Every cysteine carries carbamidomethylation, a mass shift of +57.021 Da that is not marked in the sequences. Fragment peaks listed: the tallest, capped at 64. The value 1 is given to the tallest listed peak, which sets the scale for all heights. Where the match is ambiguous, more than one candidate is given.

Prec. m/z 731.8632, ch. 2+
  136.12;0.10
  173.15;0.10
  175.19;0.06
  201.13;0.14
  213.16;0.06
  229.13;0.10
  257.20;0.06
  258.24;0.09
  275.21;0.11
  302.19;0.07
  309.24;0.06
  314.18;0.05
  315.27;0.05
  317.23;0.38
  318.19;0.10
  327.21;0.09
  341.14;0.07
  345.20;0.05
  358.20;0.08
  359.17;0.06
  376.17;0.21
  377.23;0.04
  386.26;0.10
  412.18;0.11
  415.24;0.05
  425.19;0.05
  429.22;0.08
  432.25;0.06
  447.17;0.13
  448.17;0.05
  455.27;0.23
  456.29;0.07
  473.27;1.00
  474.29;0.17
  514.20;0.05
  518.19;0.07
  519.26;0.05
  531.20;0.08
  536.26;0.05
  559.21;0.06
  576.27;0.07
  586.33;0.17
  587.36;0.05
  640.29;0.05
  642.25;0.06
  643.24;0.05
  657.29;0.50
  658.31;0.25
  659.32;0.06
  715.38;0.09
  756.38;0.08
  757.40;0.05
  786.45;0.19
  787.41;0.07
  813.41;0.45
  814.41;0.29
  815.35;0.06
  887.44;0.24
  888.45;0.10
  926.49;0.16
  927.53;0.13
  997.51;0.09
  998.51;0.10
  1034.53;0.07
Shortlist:
1. AENNFTAEIPTQK - 0.99
PTMs: none | Elemental formula: C63H99N17O23 | Theoretical neutral mass: 1461.7100 Da | Error: +1.3 ppm | Backbone bonds with an ion: 9 of 12 | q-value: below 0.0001 | Neutral mass: 1461.712 Da | Residues whose order the peaks leave open: A1-E2, Q12-K13
Annotation: y2 +QK at 275.21 | y3 +T at 376.17 | y4 +P at 473.27 | y5 +I at 586.33 | y6 +E at 715.38 | y7 +A at 786.45 | y8 +T at 887.44 | y9 +F at 1034.53 | b2 +AE at 201.13 | b4 +NN at 429.22 | b5 +F at 576.27 | y2-H2O at 257.20 | y2-NH3 at 258.24 | y4-H2O at 455.27 | b4-NH3 at 412.18 | b5-NH3 at 559.21 | a2 at 173.15 | y3-H2O or y6(2+) at 358.20 | y3 13C at 377.23 | y4 13C at 474.29 | y5 13C at 587.36 | y7 13C at 787.41 | y8 13C at 888.45

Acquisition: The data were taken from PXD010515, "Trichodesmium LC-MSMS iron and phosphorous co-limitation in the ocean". The sample was taken from Trichodesmium erythraeum IMS101. Sample conditions: strain: IMS101. The enzyme used for digestion was trypsin. MS/MS acquired on Orbitrap Fusion. Low-resolution MS/MS; allow 0.5 m/z on fragment masses.